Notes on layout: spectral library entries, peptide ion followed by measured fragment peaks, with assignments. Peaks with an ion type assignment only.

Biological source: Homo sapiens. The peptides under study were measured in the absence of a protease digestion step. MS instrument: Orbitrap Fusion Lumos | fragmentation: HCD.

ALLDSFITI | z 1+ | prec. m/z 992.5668
mass 647.340, intensity 97, assignment b6
mass 629.330, intensity 66, assignment b6-18
mass 619.344, intensity 53, assignment a6
mass 500.273, intensity 35, assignment b5
mass 482.259, intensity 36, assignment b5-18
mass 413.239, intensity 60, assignment b4
mass 298.213, intensity 37, assignment b3
mass 233.150, intensity 25, assignment y2
mass 215.139, intensity 34, assignment y2-18
mass 185.128, intensity 100, assignment b2
mass 157.133, intensity 46, assignment a2
mass 120.080, intensity 45, assignment imm. F
Estimated confidence: firm, 98%

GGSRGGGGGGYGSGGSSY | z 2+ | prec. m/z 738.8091
mass 1295.546, intensity 13, assignment b17
mass 1208.498, intensity 47, assignment b16
mass 1190.492, intensity 19, assignment b16-18
mass 1180.505, intensity 31, assignment a16
mass 1121.469, intensity 72, assignment b15
mass 1093.480, intensity 15, assignment a15
mass 1064.449, intensity 54, assignment b14
mass 1046.433, intensity 12, assignment b14-18
mass 1007.429, intensity 73, assignment b13
mass 979.433, intensity 28, assignment a13
mass 920.397, intensity 66, assignment b12
mass 863.377, intensity 100, assignment b11
mass 835.381, intensity 46, assignment a11
mass 729.800, intensity 13, assignment precursor-18(2+)
mass 700.311, intensity 44, assignment b10
mass 643.293, intensity 20, assignment b9
mass 639.268, intensity 21, assignment b17-18(2+)
mass 614.242, intensity 19, assignment y7
mass 595.751, intensity 25, assignment b16-18(2+)
mass 586.268, intensity 13, assignment b8
mass 552.235, intensity 23, assignment b15-18(2+)
mass 523.724, intensity 23, assignment b14-18(2+)
mass 495.214, intensity 13, assignment b13-18(2+)
mass 395.155, intensity 12, assignment y4-18
mass 269.113, intensity 61, assignment y2
mass 251.102, intensity 14, assignment y2-18
mass 182.081, intensity 41, assignment y1
mass 136.076, intensity 34, assignment imm. Y
Estimated confidence: firm, 99%